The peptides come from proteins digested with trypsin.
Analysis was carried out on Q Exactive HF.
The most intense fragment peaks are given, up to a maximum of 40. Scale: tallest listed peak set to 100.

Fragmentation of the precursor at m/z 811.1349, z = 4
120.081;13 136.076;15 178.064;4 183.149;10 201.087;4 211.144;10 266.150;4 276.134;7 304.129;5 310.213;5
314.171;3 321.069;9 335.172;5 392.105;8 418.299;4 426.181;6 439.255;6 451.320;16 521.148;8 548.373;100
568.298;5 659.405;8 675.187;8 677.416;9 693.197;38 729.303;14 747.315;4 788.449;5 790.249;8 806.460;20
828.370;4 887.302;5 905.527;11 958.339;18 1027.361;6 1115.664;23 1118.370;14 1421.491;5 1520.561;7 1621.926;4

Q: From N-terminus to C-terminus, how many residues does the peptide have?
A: The peptide has 26 residues.

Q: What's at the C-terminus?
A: That is lysine (K).

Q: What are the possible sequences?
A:
1. C(cam)C(cam)AEGDPPAC(cam)YGTVLAEFQPLVEEPK(tmtpro) | 0.99

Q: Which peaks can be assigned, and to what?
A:
y2: 548.373
b6: 693.197
y7: 1115.664
y4: 806.460
b9: 958.339
y1: 451.320
immonium Y: 136.076
b10: 1118.370
immonium F: 120.081
y5: 905.527
PL internal: 211.144
PL-CO internal: 183.149
y3: 677.416
b2: 321.069
b7: 790.249
b3: 392.105
b6-H2O: 675.187
y3-H2O: 659.405
b4: 521.148
b14-H2O: 1520.561
FQ internal: 276.134
PPAC(cam) internal: 426.181
PLVE internal: 439.255
y4-H2O: 788.449
b13-H2O: 1421.491
PLV internal: 310.213
PLVEE internal: 568.298
b8: 887.302
AE internal: 201.087
PPA internal: 266.150
LAE internal: 314.171